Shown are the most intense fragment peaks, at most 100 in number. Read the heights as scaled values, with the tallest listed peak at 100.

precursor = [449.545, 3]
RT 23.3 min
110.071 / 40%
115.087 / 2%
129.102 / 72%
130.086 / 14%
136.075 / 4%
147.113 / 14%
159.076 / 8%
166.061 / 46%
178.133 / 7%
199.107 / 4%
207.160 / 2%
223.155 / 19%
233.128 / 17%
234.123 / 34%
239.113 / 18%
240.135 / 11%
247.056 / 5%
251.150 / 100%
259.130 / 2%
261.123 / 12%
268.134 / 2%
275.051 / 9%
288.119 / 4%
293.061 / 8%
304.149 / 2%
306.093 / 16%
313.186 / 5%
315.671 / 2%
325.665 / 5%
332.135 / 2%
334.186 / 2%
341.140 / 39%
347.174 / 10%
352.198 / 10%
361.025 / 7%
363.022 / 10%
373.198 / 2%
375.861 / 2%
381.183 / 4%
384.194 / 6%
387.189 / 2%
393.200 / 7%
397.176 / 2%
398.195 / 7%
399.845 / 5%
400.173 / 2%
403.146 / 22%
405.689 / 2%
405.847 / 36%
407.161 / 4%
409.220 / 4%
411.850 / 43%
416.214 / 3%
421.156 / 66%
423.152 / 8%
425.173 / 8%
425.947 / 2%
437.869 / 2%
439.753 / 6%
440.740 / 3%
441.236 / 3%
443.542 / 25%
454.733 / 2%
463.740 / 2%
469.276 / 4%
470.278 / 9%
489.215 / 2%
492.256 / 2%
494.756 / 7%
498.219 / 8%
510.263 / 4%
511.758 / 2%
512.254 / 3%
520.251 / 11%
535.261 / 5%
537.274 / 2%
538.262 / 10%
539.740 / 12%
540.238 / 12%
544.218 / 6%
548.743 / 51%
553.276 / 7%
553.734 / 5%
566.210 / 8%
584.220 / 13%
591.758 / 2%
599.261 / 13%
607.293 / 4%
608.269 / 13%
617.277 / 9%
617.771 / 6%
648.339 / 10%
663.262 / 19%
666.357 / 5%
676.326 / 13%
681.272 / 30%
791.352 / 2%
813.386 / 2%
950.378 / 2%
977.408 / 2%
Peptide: IHTGEKPYQC[+57.0215]N, probability 65%; else LHTGEKPYQC[+57.0215]N, probability 35%
Identified fragments under the best match: b2 (251.150), y3 (421.156), y9²⁺ (548.743), y10³⁺ (411.850), imm. H (110.071), y5 (681.272), prec-H2O³⁺ (443.542), a2 (223.155), int HT (239.113), int PY-CO (233.128), y10-H2O²⁺ (608.269), b10-NH3²⁺ (599.261), y4 (584.220), y9-H2O²⁺ 13C (540.238), y9-H2O²⁺ (539.740), int PY (261.123), b5-H2O (520.251), b3 (352.198), b5 (538.262), b6-H2O (648.339), y10²⁺ (617.277), y8²⁺ (498.219), int TG (159.076), b6 (666.357), int TGE (288.119), b4 (409.220), imm. Y (136.075), int TGEK (416.214), b8²⁺ (463.740), y8-H2O²⁺ (489.215), b3-H2O (334.186), b7-H2O²⁺ (373.198), b8-H2O²⁺ (454.733), y8-H2O (977.408)

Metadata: Derived from Homo sapiens. MS/MS fragmentation: HCD.